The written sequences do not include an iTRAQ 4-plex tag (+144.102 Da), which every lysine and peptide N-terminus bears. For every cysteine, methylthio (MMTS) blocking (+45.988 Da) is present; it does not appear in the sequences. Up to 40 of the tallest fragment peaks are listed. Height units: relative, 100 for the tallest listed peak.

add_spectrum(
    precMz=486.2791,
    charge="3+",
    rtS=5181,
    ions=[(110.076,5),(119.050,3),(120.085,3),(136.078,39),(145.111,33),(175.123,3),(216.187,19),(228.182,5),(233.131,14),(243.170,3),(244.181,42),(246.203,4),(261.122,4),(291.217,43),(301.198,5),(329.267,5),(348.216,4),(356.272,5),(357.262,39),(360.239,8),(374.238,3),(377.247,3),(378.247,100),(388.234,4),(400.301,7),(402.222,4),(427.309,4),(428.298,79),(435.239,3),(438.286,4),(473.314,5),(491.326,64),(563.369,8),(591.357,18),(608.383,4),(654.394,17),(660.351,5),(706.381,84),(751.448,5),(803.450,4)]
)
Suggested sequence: VIAYDPYLSK (99%)
Formula: C64[13C]6H109N13[15N]2O18; Share of listed intensity explained: 83%; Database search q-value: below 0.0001; Protein: D-3-phosphoglycerate dehydrogenase (DN052_02495, A0A2W1K4Z2); Location: 166-175; Order not fixed by the main ion series: none
Peaks accounted for:
136.078 imm Y
216.187 a1
244.181 b1
261.122 internal PY
291.217 y1
329.267 a2
357.262 b2
360.239 y2-H2O
378.247 y2
400.301 a3
428.298 b3
473.314 y3-H2O
491.326 y3
563.369 a4
591.357 b4
654.394 y4
706.381 b5
751.448 y5
803.450 b6

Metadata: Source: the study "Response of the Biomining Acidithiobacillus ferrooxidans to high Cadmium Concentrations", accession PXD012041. The sample analysed here came from Acidithiobacillus ferrooxidans ATCC 53993. Experimental condition: strain: ATCC 53993; material: cells; itraq mix: control (114), adapted to 100 mM CdSO4 (115), 60 min shock in 75 mM CdSO4 (116). Digestion enzyme: trypsin. These spectra were measured on TripleTOF 5600.